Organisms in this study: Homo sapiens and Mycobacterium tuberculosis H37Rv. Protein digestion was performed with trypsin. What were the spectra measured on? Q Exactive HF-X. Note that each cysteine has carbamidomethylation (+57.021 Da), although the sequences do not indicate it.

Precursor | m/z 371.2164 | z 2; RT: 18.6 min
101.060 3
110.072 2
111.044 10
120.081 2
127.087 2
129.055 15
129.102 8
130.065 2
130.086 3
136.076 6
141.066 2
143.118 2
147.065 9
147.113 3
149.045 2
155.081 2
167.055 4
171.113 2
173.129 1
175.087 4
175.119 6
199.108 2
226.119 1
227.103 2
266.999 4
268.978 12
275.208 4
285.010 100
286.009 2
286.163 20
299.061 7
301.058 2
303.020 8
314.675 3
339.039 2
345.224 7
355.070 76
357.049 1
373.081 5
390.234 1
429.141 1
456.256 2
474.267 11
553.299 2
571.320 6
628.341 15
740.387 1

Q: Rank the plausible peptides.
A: LGPEAVR (99%)

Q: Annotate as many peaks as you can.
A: 143.12: a(2) | 171.11: b(2) | 175.12: y(1) | 286.16: y(5)²⁺ | 314.68: y(6)²⁺ | 345.22: y(3) | 456.26: y(4)-H2O | 474.27: y(4) | 571.32: y(5) | 628.34: y(6)